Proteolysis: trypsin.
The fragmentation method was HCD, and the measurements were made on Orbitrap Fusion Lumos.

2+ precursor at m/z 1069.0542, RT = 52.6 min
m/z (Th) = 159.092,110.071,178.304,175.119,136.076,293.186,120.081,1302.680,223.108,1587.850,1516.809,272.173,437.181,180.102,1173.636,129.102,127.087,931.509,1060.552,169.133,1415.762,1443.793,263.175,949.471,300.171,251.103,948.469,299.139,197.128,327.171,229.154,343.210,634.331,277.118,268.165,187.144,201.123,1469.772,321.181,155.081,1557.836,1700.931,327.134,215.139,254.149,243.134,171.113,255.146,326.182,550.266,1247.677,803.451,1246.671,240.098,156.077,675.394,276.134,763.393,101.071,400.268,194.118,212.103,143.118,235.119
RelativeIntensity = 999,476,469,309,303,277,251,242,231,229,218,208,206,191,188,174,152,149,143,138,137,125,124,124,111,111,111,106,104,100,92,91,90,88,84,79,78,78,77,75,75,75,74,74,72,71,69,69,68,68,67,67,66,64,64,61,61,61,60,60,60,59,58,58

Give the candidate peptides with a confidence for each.
1) SYWLATIELEQQFQKPR, 0.99

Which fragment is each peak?
y1 175.12; y2 272.17; y3 400.27; y5 675.39; y6 803.45; y7 931.51; y8 1060.55; y9 1173.64; y10 1302.68; y11 1415.76; y12 1516.81; y13 1587.85; y14 1700.93; b2 251.10; b3 437.18; b4 550.27; y2-NH3 255.15; a2 223.11; TI-CO internal 187.14; TI-H2O internal 197.13; TI internal 215.14; IE internal 243.13; QF internal 276.13; WL internal 300.17; imm. Q 101.07; imm. F 120.08; imm. Y 136.08; imm. W 159.09

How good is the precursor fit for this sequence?
Computed m/z 1069.0575, giving -3.1 ppm error.